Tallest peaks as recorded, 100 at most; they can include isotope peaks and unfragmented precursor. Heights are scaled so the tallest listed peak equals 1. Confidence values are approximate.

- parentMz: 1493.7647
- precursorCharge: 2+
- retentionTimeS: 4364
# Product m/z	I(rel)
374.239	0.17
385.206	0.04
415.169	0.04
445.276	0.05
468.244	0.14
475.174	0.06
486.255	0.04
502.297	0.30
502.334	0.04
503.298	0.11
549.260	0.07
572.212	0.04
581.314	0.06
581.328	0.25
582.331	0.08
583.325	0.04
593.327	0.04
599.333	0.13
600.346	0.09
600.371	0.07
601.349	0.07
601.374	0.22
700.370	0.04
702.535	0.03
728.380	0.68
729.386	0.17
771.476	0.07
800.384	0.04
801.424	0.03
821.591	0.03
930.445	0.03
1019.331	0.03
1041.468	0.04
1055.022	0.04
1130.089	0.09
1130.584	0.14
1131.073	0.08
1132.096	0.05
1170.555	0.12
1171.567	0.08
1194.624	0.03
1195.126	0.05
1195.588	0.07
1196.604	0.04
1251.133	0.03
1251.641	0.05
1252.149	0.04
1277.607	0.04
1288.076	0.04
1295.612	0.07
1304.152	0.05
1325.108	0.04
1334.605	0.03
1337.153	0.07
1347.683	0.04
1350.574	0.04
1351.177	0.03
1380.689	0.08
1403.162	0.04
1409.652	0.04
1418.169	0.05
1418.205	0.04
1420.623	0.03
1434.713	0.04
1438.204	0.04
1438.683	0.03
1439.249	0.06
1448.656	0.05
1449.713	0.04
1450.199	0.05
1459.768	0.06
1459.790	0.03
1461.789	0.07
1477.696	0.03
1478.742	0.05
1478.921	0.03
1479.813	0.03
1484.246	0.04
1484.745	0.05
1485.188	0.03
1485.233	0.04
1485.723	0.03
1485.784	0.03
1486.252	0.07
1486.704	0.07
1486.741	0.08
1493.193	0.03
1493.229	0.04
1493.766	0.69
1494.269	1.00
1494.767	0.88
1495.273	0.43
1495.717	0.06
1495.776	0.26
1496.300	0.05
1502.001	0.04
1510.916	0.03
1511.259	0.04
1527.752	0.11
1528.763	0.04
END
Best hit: [Carbamidomethyl]-LDVTIEPSEEPLFPADELYGIVGANLK
ID confidence: 75%
Not ruled out: other (confidence 25%)
Precursor neutral mass: 2985.515 Da
Interpreted peaks: precursor^2+ isotope = 1494.27, precursor^2+ 2nd isotope = 1494.77, precursor^2+ = 1493.77, b6 = 728.38, precursor^2+ 3rd isotope = 1495.27, y5 = 502.30, b5-H2O = 581.33, y6 = 601.37, b6 isotope = 729.39, y3 = 374.24, y21^2+ isotope = 1130.58, b4-H2O = 468.24, b5 = 599.33, b10 = 1170.56, b13 = 1527.75, y5 isotope = 503.30, y21^2+ = 1130.09, b10 isotope = 1171.57, b5-H2O isotope = 582.33, b12 = 1380.69, y8 = 771.48, y22^2+ isotope = 1195.13, y23^2+ isotope = 1251.64, y4 = 445.28, y23^2+ 2nd isotope = 1252.15, b4 = 486.26, b13 isotope = 1528.76, b3 = 385.21, y23^2+ = 1251.13, y22^2+ = 1194.62, y14 = 1459.79, y25^2+ = 1351.18

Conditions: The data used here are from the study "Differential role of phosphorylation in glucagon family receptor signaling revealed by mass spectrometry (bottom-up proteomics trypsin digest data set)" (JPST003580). The sample was prepared from Homo sapiens. The sample: strain: FreeStyle 293-F; material: cells; treatment: GIP (1-42); dose: 1 µM; time: 10 min. For digestion, trypsin was used.